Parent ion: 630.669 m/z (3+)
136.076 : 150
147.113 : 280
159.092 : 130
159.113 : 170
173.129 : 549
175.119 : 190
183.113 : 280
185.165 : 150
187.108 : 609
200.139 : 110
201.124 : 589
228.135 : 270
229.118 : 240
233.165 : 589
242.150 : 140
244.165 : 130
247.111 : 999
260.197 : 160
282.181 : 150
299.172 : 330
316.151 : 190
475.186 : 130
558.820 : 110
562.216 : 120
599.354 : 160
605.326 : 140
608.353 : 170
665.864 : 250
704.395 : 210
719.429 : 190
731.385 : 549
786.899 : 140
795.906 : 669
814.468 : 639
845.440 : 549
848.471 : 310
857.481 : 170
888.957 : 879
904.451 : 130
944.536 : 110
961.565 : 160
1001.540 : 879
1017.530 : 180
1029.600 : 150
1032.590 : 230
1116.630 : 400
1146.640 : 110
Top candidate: ISVEMDVSSKPDLSAALK
Probability correct: 0.99
Intensity explained: 56% | Bonds covered: 11 of 17 | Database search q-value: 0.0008 | Source protein: Neurofilament light polypeptide (Nefl, P08551) | Position in protein: 243-260 | Organism: Mus musculus | Measured neutral mass: 1888.985 Da | Order taken from the database: S9-K10, P11-A16
Ion assignments:
  147.113 y1
  260.197 y2
  814.468 y8
  1029.600 y10
  1116.630 y11
  558.820 y11^2
  608.353 y12^2
  665.864 y13^2
  731.385 y14^2
  795.906 y15^2
  845.440 y16^2
  888.957 y17^2
  201.124 b2
  786.899 y15-H2O^2
  183.113 b2-H2O
  282.181 b3-H2O
  173.129 a2
  159.113 int(SV-CO)
  187.108 int(SV)
  229.118 int(VE)
  316.151 int(SVE)
  475.186 int(VEMD)

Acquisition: In terms of species, the sample is from Mus musculus. Recorded for this sample: material: brain. The protease here was trypsin. Mass spectrometer: Q Exactive.